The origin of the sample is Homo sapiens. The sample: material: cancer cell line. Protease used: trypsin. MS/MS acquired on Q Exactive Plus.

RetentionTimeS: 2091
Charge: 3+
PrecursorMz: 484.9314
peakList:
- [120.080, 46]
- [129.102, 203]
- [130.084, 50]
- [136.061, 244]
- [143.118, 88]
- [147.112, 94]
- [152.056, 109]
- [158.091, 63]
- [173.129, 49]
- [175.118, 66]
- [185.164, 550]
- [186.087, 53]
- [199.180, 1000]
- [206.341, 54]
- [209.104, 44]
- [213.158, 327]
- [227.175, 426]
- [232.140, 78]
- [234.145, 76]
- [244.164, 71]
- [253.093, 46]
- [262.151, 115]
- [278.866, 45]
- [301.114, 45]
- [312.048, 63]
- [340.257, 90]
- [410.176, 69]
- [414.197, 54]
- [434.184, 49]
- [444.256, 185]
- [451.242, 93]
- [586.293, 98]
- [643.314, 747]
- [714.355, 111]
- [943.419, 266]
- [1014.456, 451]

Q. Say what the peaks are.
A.
129.102 y1-H2O+
130.084 y1-NH3+
147.112 y1+
158.091 int NA-CO
185.164 int LV-CO
186.087 int NA
199.180 a2+
209.104 int HA
213.158 int LV
227.175 b2+
234.145 y2+
301.114 int ADN
340.257 b3+
586.293 y6+
643.314 y7+
714.355 y8+
943.419 y10+
1014.456 y11+

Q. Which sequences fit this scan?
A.
1. LILVADNAGGSHASK [99%]

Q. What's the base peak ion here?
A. That peak, m/z 199.180, is a2+: the first 2 residues (LI), charge 1+, minus CO.

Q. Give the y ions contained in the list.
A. y1, y2, y6, y7, y8, y10 and y11.

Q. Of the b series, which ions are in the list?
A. b2 and b3.

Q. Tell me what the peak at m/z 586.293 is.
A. The ion y6+ gives the peak at m/z 586.293; it corresponds to the last 6 residues (GSHASK), charge 1+.